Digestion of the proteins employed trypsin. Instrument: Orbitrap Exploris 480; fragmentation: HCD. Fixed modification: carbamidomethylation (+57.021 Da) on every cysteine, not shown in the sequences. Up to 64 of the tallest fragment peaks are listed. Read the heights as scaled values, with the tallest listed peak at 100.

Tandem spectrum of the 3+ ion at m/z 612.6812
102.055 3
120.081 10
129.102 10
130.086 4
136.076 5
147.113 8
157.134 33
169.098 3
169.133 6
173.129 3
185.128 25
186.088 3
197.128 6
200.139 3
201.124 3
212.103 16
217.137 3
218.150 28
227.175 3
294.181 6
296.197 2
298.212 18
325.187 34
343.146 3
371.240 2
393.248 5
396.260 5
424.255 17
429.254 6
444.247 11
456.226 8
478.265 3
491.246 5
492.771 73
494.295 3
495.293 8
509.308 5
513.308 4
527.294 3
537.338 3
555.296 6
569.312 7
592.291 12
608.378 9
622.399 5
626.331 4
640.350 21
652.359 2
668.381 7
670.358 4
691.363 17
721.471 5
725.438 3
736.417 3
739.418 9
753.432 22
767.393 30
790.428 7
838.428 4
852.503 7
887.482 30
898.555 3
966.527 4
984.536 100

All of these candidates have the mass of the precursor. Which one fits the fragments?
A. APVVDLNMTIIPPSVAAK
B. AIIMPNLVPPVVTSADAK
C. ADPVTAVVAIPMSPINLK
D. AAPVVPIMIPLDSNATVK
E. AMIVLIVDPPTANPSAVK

AIIMPNLVPPVVTSADAK, candidate B. Matched fragment ions of the b and y series: 3 for A, 16 for B, 1 for C, 1 for D and 1 for E.

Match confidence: almost certain
Fragment ions: y1 (147.113), y2 (218.150), y5 (491.246), y6 (592.291), y7 (691.363), y8 (790.428), y9 (887.482), y9²⁺ (444.247), y10 (984.536), y10²⁺ (492.771), b2 (185.128), b3 (298.212), b4 (429.254), b6 (640.350), b7 (753.432), b8 (852.503), y1-H2O (129.102), y1-NH3 (130.086), y2-H2O (200.139), y2-NH3 (201.124), y10-H2O (966.527), a2 (157.134), a7 (725.438), internal VP-CO (169.133), internal VP (197.128), internal PN (212.103), internal II (227.175), internal VPP (294.181), internal PVV (296.197), internal PNL (325.187), internal MPN (343.146), internal VPPV (393.248), internal PNLV (424.255), internal IMPN (456.226), internal PPVVT (494.295)